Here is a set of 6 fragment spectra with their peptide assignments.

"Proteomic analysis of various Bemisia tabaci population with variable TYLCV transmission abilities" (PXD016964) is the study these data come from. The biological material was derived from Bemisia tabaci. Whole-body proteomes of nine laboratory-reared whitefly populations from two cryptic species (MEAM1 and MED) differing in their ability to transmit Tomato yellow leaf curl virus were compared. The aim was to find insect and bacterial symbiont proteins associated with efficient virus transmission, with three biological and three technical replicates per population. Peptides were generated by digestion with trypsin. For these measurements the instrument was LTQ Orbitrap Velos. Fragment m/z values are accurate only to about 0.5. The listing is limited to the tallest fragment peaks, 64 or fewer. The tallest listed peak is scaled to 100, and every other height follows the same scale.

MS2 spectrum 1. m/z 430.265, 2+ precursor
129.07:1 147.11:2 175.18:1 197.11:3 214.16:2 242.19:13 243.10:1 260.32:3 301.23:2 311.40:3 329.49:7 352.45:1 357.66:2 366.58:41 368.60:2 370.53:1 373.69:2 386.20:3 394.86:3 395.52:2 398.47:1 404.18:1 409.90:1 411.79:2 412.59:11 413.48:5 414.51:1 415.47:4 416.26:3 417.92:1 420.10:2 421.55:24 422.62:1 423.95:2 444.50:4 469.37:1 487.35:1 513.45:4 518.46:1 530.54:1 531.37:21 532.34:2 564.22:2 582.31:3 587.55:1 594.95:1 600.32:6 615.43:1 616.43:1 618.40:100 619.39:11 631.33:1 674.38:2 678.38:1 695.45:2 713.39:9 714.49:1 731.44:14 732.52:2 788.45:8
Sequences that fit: {"AGISSALLK": 0.99}
Bonds covered: 7 of 8; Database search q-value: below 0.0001
Peak labels: 214.16 = a3; 242.19 = b3; 260.32 = y2; 366.58 = y7^2; 394.86 = y8^2; 416.26 = b5; 421.55 = p-18^2; 513.45 = y5-18; 531.37 = y5; 532.34 = y5 iso1; 582.31 = b7-18; 600.32 = b7; 618.40 = y6; 619.39 = y6 iso1; 695.45 = b8-18; 713.39 = b8; 731.44 = y7; 732.52 = y7 iso1; 788.45 = y8

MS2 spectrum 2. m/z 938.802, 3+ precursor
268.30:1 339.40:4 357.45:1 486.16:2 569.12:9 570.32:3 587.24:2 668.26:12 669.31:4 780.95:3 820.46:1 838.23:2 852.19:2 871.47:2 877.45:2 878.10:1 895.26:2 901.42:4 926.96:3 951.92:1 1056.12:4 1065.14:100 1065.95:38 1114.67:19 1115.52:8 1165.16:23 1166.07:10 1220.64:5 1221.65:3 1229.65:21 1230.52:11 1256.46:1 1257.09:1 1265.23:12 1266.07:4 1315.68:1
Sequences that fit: {"[Acetyl]-AATAETVPETVAAPEKETEQKEEVSK": 0.90}
Bonds covered: 7 of 25; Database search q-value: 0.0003
Peak labels: 569.12 = b6-18; 587.24 = b6; 668.26 = b7-18 or y11^2; 780.95 = y13^2; 877.45 = y24^3; 1056.12 = y19-18^2; 1065.14 = y19^2; 1114.67 = y20^2; 1165.16 = y21^2; 1220.64 = y22-18^2; 1229.65 = y22^2; 1265.23 = y23^2

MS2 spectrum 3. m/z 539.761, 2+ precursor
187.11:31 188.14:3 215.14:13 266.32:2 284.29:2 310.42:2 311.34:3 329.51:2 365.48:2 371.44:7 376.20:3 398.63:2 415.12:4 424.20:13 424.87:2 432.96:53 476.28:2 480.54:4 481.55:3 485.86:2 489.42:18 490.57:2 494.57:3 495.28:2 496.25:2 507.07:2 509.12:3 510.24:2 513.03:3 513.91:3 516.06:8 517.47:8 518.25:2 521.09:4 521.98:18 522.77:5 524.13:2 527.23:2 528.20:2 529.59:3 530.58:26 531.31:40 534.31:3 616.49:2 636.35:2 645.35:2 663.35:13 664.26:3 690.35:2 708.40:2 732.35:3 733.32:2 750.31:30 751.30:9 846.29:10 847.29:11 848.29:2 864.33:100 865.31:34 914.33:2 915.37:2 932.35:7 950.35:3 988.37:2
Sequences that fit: {"TLNSEYSHK": 0.99}
Bonds covered: 6 of 8; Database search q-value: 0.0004
Peak labels: 187.11 = a2; 215.14 = b2; 432.96 = y7^2; 489.42 = y8^2; 528.20 = b5-17; 530.58 = p-18^2; 534.31 = y4; 663.35 = y5; 664.26 = y5 iso1; 732.35 = y6-18; 750.31 = y6; 751.30 = y6 iso1; 846.29 = y7-18; 847.29 = y7-17; 848.29 = y7-17 iso1; 864.33 = y7; 865.31 = y7 iso1; 914.33 = b8-18; 932.35 = b8

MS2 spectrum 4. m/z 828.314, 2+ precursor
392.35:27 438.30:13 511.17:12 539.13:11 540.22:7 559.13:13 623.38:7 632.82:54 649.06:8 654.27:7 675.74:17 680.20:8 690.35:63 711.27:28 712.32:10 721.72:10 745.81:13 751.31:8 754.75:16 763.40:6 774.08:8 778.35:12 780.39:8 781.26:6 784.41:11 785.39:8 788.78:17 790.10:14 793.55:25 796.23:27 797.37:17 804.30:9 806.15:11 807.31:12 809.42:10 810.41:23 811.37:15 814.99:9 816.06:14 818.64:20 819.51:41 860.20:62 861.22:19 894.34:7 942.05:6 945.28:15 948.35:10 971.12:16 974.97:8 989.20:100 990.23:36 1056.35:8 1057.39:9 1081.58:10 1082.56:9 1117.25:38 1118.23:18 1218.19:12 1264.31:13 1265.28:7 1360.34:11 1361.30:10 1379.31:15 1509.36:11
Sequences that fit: {"FEDFKEC[Methylthio]GSEAAC[Methylthio]K": 0.99}
Bonds covered: 11 of 13; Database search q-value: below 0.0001
Peak labels: 438.30 = y4; 511.17 = a4; 539.13 = b4; 559.13 = y10^2; 632.82 = y11^2; 649.06 = b5-18; 654.27 = y6; 690.35 = y12^2; 711.27 = y7; 712.32 = y7 iso1; 754.75 = y13^2; 778.35 = b6-18; 796.23 = b6; 797.37 = b6 iso1; 819.51 = p-18^2; 860.20 = y8; 861.22 = y8 iso1; 945.28 = b7; 989.20 = y9; 990.23 = y9 iso1; 1117.25 = y10; 1118.23 = y10 iso1; 1218.19 = b10; 1264.31 = y11; 1265.28 = y11 iso1; 1360.34 = b12; 1361.30 = b12 iso1; 1379.31 = y12; 1509.36 = b13

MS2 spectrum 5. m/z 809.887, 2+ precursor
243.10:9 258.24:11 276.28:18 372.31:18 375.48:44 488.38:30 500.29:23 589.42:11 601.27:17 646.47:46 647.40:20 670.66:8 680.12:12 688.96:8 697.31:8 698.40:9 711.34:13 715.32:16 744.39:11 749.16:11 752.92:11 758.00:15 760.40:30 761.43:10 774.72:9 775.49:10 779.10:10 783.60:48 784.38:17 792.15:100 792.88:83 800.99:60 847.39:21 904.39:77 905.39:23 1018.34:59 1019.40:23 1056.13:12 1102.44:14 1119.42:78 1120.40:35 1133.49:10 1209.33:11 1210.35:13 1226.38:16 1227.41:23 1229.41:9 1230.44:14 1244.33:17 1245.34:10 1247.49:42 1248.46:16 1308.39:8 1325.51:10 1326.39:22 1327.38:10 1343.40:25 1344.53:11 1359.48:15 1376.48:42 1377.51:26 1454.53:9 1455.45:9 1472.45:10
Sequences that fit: {"NQEQTNGSNGTIVEK": 0.99}
Bonds covered: 14 of 14; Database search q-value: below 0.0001
Peak labels: 243.10 = b2; 276.28 = y2; 372.31 = b3; 375.48 = y3; 488.38 = y4; 500.29 = b4; 589.42 = y5; 601.27 = b5; 646.47 = y6; 647.40 = y6 iso1; 688.96 = y13^2; 697.31 = b6-18; 698.40 = b6-17; 715.32 = b6; 752.92 = y14^2; 760.40 = y7; 761.43 = y7 iso1; 800.99 = p-18^2; 847.39 = y8; 904.39 = y9; 905.39 = y9 iso1; 1018.34 = y10; 1019.40 = y10 iso1; 1102.44 = y11-17; 1119.42 = y11; 1120.40 = y11 iso1; 1226.38 = b12-18; 1227.41 = b12-17; 1244.33 = b12; 1245.34 = b12 iso1; 1247.49 = y12; 1248.46 = y12 iso1; 1325.51 = b13-18; 1343.40 = b13; 1344.53 = b13 iso1; 1376.48 = y13; 1377.51 = y13 iso1; 1454.53 = b14-18; 1455.45 = b14-18 iso1; 1472.45 = b14

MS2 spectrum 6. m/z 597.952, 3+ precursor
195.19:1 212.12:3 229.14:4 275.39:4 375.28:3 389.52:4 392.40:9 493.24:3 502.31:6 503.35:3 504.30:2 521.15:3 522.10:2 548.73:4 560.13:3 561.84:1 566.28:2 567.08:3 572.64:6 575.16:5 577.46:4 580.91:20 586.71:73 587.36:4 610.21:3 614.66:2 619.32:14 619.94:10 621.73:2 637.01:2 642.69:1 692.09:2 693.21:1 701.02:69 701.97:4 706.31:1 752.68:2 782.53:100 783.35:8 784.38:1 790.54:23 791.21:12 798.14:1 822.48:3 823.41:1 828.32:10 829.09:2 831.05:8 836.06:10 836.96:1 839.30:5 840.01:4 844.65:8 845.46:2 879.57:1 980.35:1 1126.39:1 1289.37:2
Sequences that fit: {"NNYYDDVIEYLDKK": 0.99}
Bonds covered: 5 of 13; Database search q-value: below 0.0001
Peak labels: 212.12 = b2-17; 229.14 = b2; 275.39 = y2; 392.40 = b3; 560.13 = y13^3; 619.32 = y10^2; 701.02 = y11^2; 782.53 = y12^2